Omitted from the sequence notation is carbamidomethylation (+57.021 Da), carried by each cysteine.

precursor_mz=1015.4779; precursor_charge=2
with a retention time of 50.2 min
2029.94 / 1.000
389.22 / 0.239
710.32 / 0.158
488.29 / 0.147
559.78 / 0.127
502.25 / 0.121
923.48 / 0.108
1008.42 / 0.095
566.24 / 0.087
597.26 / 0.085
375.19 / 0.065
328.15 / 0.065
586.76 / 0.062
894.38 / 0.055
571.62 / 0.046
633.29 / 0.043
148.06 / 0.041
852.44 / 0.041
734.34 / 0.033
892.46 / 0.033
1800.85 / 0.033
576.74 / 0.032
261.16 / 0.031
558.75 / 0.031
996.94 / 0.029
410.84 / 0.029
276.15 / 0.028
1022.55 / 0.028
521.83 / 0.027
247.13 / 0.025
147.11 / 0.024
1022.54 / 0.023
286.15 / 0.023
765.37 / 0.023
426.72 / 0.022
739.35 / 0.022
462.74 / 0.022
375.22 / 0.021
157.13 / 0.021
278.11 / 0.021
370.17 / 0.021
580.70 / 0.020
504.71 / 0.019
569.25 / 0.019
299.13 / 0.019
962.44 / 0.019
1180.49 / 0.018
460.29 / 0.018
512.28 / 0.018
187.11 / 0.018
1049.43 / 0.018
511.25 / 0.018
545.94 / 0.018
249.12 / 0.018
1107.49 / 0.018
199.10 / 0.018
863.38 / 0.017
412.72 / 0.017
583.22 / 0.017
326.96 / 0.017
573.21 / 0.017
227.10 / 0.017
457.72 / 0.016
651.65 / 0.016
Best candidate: TQIMHQLAVNCTMPEEK, 99%
Modified residues: only the fixed ones
Formula: C84H140N24O28S3
Calculated monoisotopic mass: 2028.9431 Da
Intensity explained: 46%
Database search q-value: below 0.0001
Protein match: DNA repair and recombination protein RadA (radA, A0A1N5SRZ5)
Location: 130-146
Neutral mass: 2028.941 Da
Interpreted peaks: 2029.94 = parent, 502.25 = y(4), 923.48 = b(8), 1008.42 = y(8), 894.38 = y(7), 633.29 = y(5), 852.44 = b(7), 734.34 = y(6), 1800.85 = y(15), 276.15 = y(2), 1022.55 = b(9), 147.11 = y(1), 739.35 = b(6), 504.71 = y(8)²⁺, 1107.49 = y(9)

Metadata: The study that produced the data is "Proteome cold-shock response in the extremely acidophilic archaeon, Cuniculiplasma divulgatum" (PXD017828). Biological source: Cuniculiplasma divulgatum. Cells bead-beaten in ammonium bicarbonate with protease inhibitors; RapiGest denaturation, DTT/iodoacetamide, overnight trypsin digestion; glycophosphorylase B standard spiked; nanoACQUITY UPLC with SYNAPT G2-Si label-free quantification. Sample details: strain: S5 (JCM 30642T); material: cells; medium: modified DSMZ medium 88. Enzyme used for proteolysis: trypsin.